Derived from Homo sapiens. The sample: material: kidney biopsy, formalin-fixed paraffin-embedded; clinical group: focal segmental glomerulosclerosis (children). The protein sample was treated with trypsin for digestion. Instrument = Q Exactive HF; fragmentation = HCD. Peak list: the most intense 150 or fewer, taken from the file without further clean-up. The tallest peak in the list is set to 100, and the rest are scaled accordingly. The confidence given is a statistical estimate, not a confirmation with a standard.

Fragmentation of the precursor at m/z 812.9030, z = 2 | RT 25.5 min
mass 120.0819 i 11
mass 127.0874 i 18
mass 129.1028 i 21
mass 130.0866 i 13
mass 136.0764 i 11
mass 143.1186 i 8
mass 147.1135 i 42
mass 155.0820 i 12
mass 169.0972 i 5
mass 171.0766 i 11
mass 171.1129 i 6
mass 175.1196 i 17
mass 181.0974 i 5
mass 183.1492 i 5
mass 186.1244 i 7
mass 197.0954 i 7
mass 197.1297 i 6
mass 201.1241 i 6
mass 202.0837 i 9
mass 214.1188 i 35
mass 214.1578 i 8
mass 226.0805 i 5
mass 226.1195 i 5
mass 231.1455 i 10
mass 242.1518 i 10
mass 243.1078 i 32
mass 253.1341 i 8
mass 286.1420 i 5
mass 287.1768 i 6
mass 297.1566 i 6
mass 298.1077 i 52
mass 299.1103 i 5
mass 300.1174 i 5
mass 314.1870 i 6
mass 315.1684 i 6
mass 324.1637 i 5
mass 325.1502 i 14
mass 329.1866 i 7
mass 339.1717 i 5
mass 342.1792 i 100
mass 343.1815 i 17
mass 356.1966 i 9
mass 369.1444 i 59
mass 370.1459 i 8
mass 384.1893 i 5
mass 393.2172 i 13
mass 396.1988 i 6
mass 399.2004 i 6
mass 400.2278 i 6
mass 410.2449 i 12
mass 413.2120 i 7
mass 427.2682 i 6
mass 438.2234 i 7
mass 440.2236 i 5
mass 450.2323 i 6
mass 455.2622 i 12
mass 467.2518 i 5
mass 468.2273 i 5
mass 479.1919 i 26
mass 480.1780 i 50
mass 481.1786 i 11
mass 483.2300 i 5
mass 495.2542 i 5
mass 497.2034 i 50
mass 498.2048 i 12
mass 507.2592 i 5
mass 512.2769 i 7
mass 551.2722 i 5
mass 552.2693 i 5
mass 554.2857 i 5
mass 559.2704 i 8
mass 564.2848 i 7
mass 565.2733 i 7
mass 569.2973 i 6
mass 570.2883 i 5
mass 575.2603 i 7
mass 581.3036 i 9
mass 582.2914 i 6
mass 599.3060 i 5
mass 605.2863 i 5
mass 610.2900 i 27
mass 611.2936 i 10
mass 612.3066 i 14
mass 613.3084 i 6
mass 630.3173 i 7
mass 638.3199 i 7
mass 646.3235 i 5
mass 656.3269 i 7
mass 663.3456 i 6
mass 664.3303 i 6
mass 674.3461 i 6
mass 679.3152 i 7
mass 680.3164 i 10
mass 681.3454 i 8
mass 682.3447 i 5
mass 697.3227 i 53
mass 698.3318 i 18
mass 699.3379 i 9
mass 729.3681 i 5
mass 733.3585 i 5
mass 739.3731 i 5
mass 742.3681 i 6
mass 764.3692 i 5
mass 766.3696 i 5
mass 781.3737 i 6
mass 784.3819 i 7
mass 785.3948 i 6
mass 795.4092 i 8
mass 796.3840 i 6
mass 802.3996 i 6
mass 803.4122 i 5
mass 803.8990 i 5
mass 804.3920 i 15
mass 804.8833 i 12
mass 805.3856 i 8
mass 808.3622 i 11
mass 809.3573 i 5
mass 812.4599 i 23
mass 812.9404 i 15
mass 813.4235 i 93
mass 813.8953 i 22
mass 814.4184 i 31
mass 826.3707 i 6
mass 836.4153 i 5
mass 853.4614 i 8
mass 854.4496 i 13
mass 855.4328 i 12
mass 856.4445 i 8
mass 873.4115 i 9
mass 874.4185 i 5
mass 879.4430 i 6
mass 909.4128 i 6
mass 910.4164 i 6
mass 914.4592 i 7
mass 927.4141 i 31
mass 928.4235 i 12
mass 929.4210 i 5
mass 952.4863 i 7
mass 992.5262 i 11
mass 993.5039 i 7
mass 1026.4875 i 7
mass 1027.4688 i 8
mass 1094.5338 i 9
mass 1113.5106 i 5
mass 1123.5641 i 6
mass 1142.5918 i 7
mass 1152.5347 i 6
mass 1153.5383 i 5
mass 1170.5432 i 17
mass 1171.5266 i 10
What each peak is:
147.1135,y1 +K
298.1077,y2 +C(triox)
369.1444,y3 +A
497.2034,y4 +Q
610.2900,y5 +L
697.3227,y6 +S
826.3707,y7 +E
927.4141,y8 +T
1026.4875,y9 +V
1113.5106,y10 +S
1170.5432,y11 +G
214.1188,b2 +VN
342.1792,b3 +Q
455.2622,b4 +I
512.2769,b5 +G
599.3060,b6 +S
129.1028,y1-H2O
130.0866,y1-NH3
479.1919,y4-H2O
480.1780,y4-NH3
679.3152,y6-H2O
808.3622,y7-H2O
909.4128,y8-H2O
1152.5347,y11-H2O
197.0954,b2-NH3
324.1637,b3-H2O
325.1502,b3-NH3
495.2542,b5-NH3
581.3036,b6-H2O
582.2914,b6-NH3
186.1244,a2
314.1870,a3
427.2682,a4
803.8990,precursor-H2O++
804.3920,precursor-NH3++
143.1186,int(IG-CO)
171.1129,int(IG)
201.1241,int(VT)
214.1578,int(QI-CO)
242.1518,int(QI)
243.1078,int(NQ)
329.1866,int(SLQ)
356.1966,int(NQI)
299.1103,y2 isotope
343.1815,b3 isotope
370.1459,y3 isotope
481.1786,y4-NH3 isotope
498.2048,y4 isotope
611.2936,y5 isotope
698.3318,y6 isotope
699.3379,y6 2nd isotope
910.4164,y8-H2O isotope
928.4235,y8 isotope
929.4210,y8 2nd isotope
1153.5383,y11-H2O isotope
Call: VNQIGSVTESLQAC(triox)K (more likely than not, 65%); or VNQIGSVTESIQAC(triox)K (less likely, 25%)
These differ only by I and L, which have the same mass.
Neutral mass: 1623.791 Da